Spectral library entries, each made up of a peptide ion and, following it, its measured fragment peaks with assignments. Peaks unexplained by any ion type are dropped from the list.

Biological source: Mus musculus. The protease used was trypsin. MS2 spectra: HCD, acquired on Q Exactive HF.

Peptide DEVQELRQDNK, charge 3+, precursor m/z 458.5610
101.071 48 imm. Q
102.055 49 imm. E
129.102 100 y1-H2O
130.087 52 y1-NH3
147.113 64 y1
217.082 66 a2
245.077 51 b2
261.156 31 y2
507.256 45 y8-NH3²⁺
515.768 31 y8²⁺
565.303 48 y9²⁺
902.477 18 y7
ID confidence: 0.99